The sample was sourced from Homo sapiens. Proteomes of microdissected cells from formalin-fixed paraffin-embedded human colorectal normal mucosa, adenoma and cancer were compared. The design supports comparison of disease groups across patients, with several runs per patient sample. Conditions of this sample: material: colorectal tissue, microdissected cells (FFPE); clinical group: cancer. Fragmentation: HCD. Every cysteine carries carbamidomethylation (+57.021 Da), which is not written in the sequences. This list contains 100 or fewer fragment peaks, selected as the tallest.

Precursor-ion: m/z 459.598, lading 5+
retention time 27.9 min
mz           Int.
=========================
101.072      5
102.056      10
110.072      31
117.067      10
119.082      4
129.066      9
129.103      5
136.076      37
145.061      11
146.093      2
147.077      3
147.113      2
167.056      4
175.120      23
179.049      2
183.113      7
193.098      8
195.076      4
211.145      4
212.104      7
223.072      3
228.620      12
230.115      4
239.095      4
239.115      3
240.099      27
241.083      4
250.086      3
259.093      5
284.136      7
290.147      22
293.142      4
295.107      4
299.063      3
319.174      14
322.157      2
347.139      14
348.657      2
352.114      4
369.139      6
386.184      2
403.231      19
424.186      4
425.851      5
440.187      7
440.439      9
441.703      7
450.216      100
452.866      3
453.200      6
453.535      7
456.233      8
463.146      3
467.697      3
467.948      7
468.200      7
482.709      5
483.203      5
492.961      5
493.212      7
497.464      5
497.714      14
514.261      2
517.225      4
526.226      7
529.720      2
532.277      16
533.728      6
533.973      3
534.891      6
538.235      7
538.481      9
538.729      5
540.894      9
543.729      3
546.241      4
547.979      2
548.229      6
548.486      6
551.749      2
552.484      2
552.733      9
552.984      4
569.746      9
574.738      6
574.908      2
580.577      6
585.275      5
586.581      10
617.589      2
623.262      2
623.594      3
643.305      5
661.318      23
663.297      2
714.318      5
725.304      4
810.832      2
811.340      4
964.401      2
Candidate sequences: {"SGYTQHGSGSGHSSSYEQ[Deamidated]HGSR": "secure"}
Modifications: deamidation on Q18
Elemental formula: C92H132N32O38
Theoretical neutral mass: 2292.9380 Da
Matched intensity: 30%
From protein: Hornerin (HRNR, Q86YZ3)
Species: Homo sapiens
Fragment annotation: 136.076 imm(Y) | 110.072 imm(H) | 175.120 y1 | 319.174 y3 | 228.620 y4²⁺ | 145.061 b2 | 102.056 imm(E) | 586.581 y17³⁺ | 117.067 a2 | 540.894 y16³⁺ | 569.746 y10²⁺ | 456.233 y4 | 526.226 y9²⁺ | 284.136 y5-H2O²⁺ | 714.318 y6 | 101.072 imm(Q) | 425.851 y11³⁺ | 585.275 y5 | 482.709 y8²⁺ | 293.142 y5²⁺ | 517.225 y9-H2O²⁺ | 348.657 y6-H2O²⁺ | 810.832 y16²⁺